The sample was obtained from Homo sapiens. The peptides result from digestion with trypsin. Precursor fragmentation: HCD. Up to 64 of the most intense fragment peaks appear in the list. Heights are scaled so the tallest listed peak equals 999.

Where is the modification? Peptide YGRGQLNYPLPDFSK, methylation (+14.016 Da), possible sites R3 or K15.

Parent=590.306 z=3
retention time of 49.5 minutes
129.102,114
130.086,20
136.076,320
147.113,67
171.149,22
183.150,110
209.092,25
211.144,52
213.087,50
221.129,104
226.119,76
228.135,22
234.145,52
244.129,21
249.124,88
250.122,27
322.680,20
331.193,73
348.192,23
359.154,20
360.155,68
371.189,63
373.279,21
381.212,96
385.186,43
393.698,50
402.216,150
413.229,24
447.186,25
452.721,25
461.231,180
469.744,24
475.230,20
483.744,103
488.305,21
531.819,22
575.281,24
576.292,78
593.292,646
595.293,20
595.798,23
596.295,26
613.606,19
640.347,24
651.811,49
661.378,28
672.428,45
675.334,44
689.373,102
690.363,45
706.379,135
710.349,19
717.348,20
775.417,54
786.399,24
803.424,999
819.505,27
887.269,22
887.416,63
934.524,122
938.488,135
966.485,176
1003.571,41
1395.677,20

The answer is R3, corresponding to YGR[Methyl]GQLNYPLPDFSK. There is a fit between b7++ at 402.216, y5+ at 593.292 and b8+ at 966.485 and R3, and none between b7++ at 402.216, y5+ at 593.292 and b8+ at 966.485 and K15.

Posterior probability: 0.99
Explained peaks: 147.11 y1+; 234.15 y2+; 381.21 y3+; 593.29 y5+; 706.38 y6+; 576.29 b5+; 689.37 b6+; 803.42 b7+; 402.22 b7++; 966.49 b8+; 483.74 b8++; 129.10 y1-H2O+; 130.09 y1-NH3+; 575.28 y5-H2O+; 786.40 b7-NH3+; 393.70 b7-NH3++; 475.23 b8-NH3++; 661.38 a6+; 775.42 a7+; 938.49 a8+; 183.15 internal PL-CO; 211.14 internal PL; 213.09 internal PD; 228.14 internal LN; 360.16 internal PDF; 413.23 internal GR[Methyl]GQ; 447.19 internal PDFS; 136.08 immonium Y